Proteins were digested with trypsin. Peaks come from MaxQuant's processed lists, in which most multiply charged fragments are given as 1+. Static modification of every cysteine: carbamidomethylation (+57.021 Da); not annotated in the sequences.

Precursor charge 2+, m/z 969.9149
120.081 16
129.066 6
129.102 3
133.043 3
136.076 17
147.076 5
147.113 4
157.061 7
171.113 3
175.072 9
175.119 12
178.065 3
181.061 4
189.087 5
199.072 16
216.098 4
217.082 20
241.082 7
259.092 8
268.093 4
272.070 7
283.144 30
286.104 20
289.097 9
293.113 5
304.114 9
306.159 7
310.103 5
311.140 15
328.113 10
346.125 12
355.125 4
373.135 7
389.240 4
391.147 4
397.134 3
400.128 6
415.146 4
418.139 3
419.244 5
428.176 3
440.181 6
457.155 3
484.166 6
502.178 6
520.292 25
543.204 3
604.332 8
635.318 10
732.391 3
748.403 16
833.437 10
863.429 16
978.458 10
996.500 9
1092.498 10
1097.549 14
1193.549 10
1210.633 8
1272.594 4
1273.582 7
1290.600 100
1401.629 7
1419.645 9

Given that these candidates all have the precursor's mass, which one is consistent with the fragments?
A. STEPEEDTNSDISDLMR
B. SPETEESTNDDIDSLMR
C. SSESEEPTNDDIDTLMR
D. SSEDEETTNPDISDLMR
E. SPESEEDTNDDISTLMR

Answer: C

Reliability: secure
Matched peaks:
mz,ion
1290.600,y11
520.292,y4
217.082,int. SE
286.104,b3-H2O
199.072,int. SE-H2O
748.403,y6
863.429,y7
346.125,int. ESE
175.119,y1
635.318,y5
328.113,int. ESE-H2O
978.458,y8
1092.498,y9
1193.549,y10
304.114,b3
1419.645,y12
175.072,b2
259.092,int. EE
373.135,b4-H2O
1401.629,y12-H2O
157.061,b2-H2O
241.082,int. EE-H2O
306.159,y2
1273.582,y11-NH3
502.178,b5-H2O
147.076,a2
189.087,int. SE-CO
419.244,y3
391.147,b4
216.098,int. TN
1272.594,y11-H2O
428.176,int. PTND
543.204,int. PTNDD